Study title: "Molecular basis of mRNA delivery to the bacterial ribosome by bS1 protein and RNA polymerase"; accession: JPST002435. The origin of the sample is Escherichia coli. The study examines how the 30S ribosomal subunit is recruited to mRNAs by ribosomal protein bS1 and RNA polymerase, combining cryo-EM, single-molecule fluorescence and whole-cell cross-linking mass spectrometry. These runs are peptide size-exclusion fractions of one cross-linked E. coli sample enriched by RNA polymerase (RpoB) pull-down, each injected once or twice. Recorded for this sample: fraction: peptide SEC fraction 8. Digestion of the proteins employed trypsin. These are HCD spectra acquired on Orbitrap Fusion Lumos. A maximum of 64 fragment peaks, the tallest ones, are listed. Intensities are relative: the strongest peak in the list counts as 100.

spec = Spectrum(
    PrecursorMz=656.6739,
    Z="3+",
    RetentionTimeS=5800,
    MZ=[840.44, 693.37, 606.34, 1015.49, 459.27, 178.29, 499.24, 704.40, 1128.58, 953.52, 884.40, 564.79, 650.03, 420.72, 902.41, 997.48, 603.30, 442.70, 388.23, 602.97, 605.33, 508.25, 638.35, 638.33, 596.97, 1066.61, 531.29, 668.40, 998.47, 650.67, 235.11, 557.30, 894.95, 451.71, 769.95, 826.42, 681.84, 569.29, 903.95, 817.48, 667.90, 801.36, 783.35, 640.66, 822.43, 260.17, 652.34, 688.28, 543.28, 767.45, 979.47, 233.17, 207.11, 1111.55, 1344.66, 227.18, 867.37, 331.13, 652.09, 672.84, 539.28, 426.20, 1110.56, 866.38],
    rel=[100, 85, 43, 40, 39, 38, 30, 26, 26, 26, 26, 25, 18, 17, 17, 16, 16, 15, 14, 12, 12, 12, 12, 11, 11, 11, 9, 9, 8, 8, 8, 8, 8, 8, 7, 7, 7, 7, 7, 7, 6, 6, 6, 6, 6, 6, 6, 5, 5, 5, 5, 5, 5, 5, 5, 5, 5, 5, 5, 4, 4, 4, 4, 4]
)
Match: EGINC(+57.02)NLTLLFSFAQAR(+14.02), probability 0.85; else anything else, probability 0.15
Monoisotopic mass: 1966.9935 Da
Matched intensity: 59%
Annotated peaks: 207.11 is internal FS-CO, 227.18 is internal LL, 235.11 is internal FS, 260.17 is y2, 388.23 is y3, 420.72 is y7^2, 459.27 is y4, 606.34 is y5, 650.67 is prec-H2O^3, 688.28 is b6, 693.37 is y6, 783.35 is b7-H2O, 801.36 is b7, 822.43 is y7-H2O, 826.42 is y14-NH3^2, 840.44 is y7, 884.40 is b8-H2O, 902.41 is b8, 953.52 is y8, 997.48 is b9-H2O, 998.47 is b9-NH3, 1015.49 is b9, 1066.61 is y9, 1110.56 is b10-H2O, 1111.55 is b10-NH3, 1128.58 is b10, 1344.66 is b12-H2O